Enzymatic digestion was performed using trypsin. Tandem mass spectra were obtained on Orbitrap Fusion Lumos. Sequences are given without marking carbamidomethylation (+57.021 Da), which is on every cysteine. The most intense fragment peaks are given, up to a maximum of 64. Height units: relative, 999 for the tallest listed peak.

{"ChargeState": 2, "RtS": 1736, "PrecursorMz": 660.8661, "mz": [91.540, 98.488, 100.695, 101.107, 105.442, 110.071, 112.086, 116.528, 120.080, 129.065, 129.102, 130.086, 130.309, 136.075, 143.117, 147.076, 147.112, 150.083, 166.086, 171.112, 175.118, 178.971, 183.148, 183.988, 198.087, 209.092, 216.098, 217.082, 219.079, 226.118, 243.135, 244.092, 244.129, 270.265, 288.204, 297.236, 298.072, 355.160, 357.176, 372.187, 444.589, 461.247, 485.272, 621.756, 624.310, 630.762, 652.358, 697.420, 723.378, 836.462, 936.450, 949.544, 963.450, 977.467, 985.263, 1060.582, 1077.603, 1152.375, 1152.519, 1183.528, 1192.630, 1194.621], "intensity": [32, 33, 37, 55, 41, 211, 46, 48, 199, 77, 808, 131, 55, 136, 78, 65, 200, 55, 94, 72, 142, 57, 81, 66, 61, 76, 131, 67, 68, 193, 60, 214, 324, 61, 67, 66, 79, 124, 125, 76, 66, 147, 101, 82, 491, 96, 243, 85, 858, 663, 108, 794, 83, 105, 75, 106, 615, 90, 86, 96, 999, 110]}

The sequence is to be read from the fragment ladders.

The precursor at m/z 660.8661, charge 2+, has a neutral mass of 1319.718 Da.

Reading the y ions from the C-terminus, with water plus a proton (19.018) as the start:
y1 175.118: +156.100 = R
y 461.247: +286.129 = a gap, left open
y 624.310: +163.063 = Y
y 723.378: +99.068 = V
y 836.462: +113.084 = L/I
y 949.544: +113.082 = L/I
y 1077.603: +128.059 = Q
y 1192.630: +115.027 = possibly D
Final y -> MH+: 128.09 = K

Beginning at a proton (1.007), read the b ions from the N-terminus:
b2 244.129: +243.122 = a gap that fits D + K, or R + S (order open)
b3 372.187: +128.058 = Q
b4 485.272: +113.085 = L/I
b6 697.420: +212.148 = a gap that fits L/I + V (order open)

That gives K(115.027 Da)QLLVY(286.129 Da)R; these steps do not settle the rest. Each L may be isoleucine.

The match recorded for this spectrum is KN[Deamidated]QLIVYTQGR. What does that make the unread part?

N[Deamidated] accounts for the 115.027 gap (calc. 115.027).
TQG accounts for the 286.129 gap (calc. 286.128).
Peptide mass: 1319.720 Da (calculated).

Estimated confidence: confident, 99%
Fragment annotation: 101.107 a1 | 112.086 imm. R-NH3 | 136.075 imm. Y | 175.118 y1 | 216.098 internal N[Deamidated]Q-CO | 226.118 b2-H2O | 244.092 internal N[Deamidated]Q | 244.129 b2 | 355.160 b3-NH3 | 357.176 internal N[Deamidated]QL | 372.187 b3 | 461.247 y4 | 485.272 b4 | 624.310 y5 | 652.358 precursor-NH3^2 | 697.420 b6 | 723.378 y6 | 836.462 y7 | 949.544 y8 | 1060.582 y9-NH3 | 1077.603 y9 | 1192.630 y10